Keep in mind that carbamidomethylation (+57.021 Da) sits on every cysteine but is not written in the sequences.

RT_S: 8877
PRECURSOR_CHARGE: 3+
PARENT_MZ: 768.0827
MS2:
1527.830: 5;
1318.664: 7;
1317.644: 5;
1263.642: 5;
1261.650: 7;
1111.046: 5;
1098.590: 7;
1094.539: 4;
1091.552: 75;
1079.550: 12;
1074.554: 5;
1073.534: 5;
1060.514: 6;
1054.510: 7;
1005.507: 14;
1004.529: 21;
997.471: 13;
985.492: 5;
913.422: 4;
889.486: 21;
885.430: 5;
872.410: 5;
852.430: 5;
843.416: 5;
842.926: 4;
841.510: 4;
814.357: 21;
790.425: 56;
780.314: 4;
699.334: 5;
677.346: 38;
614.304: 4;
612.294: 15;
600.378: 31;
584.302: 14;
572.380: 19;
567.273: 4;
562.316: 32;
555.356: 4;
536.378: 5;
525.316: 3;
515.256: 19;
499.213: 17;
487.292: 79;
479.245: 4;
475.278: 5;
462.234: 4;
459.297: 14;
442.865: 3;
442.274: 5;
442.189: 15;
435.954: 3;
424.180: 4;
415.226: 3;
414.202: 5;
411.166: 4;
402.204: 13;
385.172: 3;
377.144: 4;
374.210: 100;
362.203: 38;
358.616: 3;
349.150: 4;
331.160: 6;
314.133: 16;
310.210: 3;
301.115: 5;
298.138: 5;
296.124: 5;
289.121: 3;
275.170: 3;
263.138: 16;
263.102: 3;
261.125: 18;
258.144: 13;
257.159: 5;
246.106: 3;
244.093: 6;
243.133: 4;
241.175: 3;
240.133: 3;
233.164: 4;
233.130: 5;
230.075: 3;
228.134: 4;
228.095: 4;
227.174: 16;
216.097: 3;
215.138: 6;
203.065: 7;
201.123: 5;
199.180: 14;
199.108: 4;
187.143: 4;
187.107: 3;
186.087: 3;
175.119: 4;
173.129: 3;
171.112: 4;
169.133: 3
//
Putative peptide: LLM(ox)LIPTDQGISDVLDSISQK
P(correct): 90%
Mods: oxidation on M3
Theoretical neutral mass: 2301.2138 Da
Error: +5.4 ppm
Matched intensity: 69%
Bond coverage: 15 of 20
Precursor neutral mass: 2301.226 Da
Annotation:
m/z 374.210: b3+
m/z 487.292: b4+
m/z 1091.552: y10+
m/z 790.425: y7+
m/z 362.203: y3+
m/z 677.346: y6+
m/z 562.316: y5+
m/z 600.378: b5+
m/z 1004.529: y9+
m/z 889.486: y8+
m/z 572.380: a5+
m/z 261.125: int LM(ox)
m/z 499.213: int PTDQG
m/z 227.174: b2+
m/z 314.133: int PTD
m/z 612.294: int PTDQGI
m/z 442.189: int PTDQ
m/z 199.180: a2+
m/z 459.297: a4+
m/z 258.144: y2-NH3+
m/z 1261.650: y12+
m/z 203.065: int SD
m/z 1098.590: b10+
m/z 244.093: int DQ
m/z 843.416: y16-NH3++
m/z 536.378: b5-CH4SO+
m/z 1073.534: y10-H2O+
m/z 257.159: y2-H2O+
m/z 233.130: int LM(ox)-CO
m/z 201.123: int IS
m/z 475.278: y4+
m/z 301.115: int DQG
m/z 296.124: int PTD-H2O
m/z 199.108: int PT
m/z 171.112: int GI
m/z 842.926: y16-H2O++
m/z 310.210: b3-CH4SO+
m/z 216.097: int SQ
m/z 275.170: y2+
m/z 173.129: int IS-CO
m/z 186.087: int QG

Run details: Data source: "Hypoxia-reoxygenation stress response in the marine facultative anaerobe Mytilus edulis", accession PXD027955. The sample was obtained from Mytilus edulis. Experimental condition: material: digestive gland mitochondria; extract: phosphoprotein enrichment; treatment: normoxic control. Cleaved with trypsin. Instrument of acquisition: Q Exactive.